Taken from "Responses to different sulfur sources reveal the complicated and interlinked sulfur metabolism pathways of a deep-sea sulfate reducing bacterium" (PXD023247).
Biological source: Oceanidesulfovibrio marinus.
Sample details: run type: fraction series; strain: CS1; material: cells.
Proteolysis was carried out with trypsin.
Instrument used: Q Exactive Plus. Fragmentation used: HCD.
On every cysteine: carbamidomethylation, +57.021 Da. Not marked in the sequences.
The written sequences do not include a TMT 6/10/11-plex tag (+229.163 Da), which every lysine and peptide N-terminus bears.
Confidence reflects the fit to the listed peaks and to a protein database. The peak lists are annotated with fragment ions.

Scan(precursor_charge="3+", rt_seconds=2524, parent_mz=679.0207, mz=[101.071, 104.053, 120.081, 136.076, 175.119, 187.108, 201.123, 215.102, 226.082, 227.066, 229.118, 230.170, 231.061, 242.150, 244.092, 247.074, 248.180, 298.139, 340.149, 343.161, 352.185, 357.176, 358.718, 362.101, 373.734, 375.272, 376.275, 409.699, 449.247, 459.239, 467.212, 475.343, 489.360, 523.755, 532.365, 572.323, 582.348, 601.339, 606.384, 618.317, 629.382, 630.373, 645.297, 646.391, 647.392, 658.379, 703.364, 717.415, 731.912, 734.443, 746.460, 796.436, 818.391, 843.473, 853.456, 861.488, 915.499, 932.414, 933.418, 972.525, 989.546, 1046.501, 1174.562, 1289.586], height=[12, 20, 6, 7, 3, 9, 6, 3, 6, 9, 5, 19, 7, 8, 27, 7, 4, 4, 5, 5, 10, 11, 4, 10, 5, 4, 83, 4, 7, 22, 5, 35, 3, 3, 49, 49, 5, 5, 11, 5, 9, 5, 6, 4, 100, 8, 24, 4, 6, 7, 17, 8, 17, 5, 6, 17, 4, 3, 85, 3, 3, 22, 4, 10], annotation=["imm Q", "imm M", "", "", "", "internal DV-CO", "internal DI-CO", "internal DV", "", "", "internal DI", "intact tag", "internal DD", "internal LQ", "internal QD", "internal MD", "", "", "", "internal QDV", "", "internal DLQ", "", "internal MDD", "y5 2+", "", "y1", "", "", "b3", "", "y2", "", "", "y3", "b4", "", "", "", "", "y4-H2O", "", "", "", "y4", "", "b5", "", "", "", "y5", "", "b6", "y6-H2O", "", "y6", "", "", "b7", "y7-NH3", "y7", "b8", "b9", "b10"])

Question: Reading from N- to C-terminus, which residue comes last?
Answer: Lysine, written K.

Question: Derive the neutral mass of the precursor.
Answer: From (m/z − 1.00728) × 3 we get 2034.040 Da.

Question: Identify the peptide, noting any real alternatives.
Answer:
1) GGDIMDDLQDVN[Deamidated]GVK | confident

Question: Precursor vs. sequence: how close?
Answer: The error is +2.8 ppm relative to the theoretical m/z of 679.0188.

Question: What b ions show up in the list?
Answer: b3, b4, b5, b6, b7, b8, b9 and b10.

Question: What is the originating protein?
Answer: Alanine--tRNA ligase (alaS, A0ABX6NMT4), residues 770 to 784.